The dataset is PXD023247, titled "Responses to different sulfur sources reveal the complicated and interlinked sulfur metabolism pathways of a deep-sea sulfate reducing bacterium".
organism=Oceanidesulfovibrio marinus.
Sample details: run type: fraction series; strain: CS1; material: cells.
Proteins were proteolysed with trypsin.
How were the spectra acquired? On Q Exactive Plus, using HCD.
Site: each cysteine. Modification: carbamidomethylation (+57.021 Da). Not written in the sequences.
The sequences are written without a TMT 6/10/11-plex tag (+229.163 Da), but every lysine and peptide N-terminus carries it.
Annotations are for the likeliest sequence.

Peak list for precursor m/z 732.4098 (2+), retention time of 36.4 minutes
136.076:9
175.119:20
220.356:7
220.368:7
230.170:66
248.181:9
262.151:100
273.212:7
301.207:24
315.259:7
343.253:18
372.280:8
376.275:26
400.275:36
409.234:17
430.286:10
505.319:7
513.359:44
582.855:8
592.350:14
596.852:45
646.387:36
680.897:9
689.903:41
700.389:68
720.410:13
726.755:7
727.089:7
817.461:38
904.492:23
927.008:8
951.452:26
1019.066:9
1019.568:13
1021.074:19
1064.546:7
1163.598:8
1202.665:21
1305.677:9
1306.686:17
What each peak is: {"175.119": "y1+ +R", "262.151": "y2+ +S", "951.452": "y9+", "1064.546": "y10+ +L", "1163.598": "y11+ +V", "301.207": "b1+ +A", "400.275": "b2+ +V", "513.359": "b3+ +L", "1202.665": "b10+", "273.212": "a1+", "372.280": "a2+", "136.076": "Imm-Y", "230.170": "cleaved tag"}
Candidates:
#1 AVLPLSGGYDSR [90%]
Chemical formula: C62[13C]4H107N16[15N]O20
Explained intensity: 43%
Bond coverage: 5 of 11
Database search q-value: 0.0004
Precursor neutral mass: 1462.805 Da
Order not shown by the fragments: P4-D10